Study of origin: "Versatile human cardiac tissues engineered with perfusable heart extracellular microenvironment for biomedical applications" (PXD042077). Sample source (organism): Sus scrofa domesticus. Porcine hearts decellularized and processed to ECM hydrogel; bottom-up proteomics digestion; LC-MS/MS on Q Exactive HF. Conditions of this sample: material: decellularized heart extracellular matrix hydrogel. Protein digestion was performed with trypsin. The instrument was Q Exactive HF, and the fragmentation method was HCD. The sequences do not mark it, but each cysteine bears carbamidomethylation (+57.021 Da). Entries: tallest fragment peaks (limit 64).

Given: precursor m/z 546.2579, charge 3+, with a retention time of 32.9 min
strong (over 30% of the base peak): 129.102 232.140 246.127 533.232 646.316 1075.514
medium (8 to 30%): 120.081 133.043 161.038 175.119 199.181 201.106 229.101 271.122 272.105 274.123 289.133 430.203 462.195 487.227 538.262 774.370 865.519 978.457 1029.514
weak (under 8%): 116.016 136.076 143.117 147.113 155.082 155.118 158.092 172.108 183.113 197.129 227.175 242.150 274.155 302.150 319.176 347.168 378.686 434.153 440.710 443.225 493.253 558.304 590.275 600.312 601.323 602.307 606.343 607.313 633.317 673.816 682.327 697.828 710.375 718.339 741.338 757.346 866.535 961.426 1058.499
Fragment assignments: y1 (175.12), y2 (232.14), y3 (347.17), y4 (462.20), y5 (533.23), y6 (646.32), y7 (774.37), y9 (978.46), y10 (1075.51), y10++ (538.26), y11++ (602.31), y12++ (682.33), b2 (274.12), b3 (434.15), y1-NH3 (158.09), y7-NH3 (757.35), y7-H2O++ (378.69), y10-NH3 (1058.50), y12-NH3++ (673.82), b8-H2O++ (487.23), a1 (133.04), a2 (246.13), internal-PG (155.08), internal-QL (242.15), internal-CK (289.13), internal-PGF (302.15), Imm-F (120.08)
Potential peptides:
* CICKPGFQLAS[+27.9949]DGR (0.90)
Calculated mass: 1635.7497 Da; Mass error: +1.3 ppm; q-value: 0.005; Precursor neutral mass: 1635.752 Da